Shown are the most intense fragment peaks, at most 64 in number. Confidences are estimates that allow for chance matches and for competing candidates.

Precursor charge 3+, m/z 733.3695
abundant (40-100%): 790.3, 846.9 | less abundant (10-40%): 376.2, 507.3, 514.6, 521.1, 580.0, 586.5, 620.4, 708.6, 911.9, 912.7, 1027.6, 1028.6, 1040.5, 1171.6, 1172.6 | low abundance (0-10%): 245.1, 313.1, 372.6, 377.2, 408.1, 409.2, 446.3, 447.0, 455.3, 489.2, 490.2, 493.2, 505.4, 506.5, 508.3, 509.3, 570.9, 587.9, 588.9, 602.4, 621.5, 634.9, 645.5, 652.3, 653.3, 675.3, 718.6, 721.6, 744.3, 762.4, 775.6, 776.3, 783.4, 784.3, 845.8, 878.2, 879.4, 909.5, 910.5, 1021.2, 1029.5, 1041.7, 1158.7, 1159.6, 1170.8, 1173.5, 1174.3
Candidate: [+229.1629]-DAMQSFMMPFYLMK[+229.1629]
How sure: secure
PTMs: a TMT 6/10/11-plex tag on the N-terminus and a TMT 6/10/11-plex tag on K14
Calculated monoisotopic mass: 2197.0850 Da
Precursor mass error: +0.8 ppm
Share of listed intensity explained: 80%
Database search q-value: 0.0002
Species: Homo sapiens
Peak identities:
* 376.2 = y1+
* 377.2 = y1+ 13C
* 507.3 = y2+
* 508.3 = y2+ 13C
* 514.6 = y6++
* 521.1 = b7++
* 580.0 = y7++
* 586.5 = b8++
* 620.4 = y3+
* 621.5 = y3+ 13C
* 634.9 = b9++
* 645.5 = y8++
* 675.3 = b4+
* 708.6 = b10++
* 744.3 = b5-H2O+
* 762.4 = b5+
* 783.4 = y4+
* 784.3 = y4+ 13C
* 790.3 = b11++
* 846.9 = b12++
* 909.5 = b6+
* 910.5 = b6+ 13C
* 911.9 = b13++
* 1027.6 = y6+
* 1028.6 = y6+ 13C
* 1040.5 = b7+
* 1158.7 = y7+
* 1171.6 = b8+
* 1172.6 = b8+ 13C

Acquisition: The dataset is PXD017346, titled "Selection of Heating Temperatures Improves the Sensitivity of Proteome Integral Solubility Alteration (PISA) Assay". The sample was obtained from Homo sapiens. The sample: material: cell line lysate. Cleaved with trypsin. The spectra come from Orbitrap Fusion, and fragmentation was by CID. Expect fragment mass errors of up to 0.5 m/z.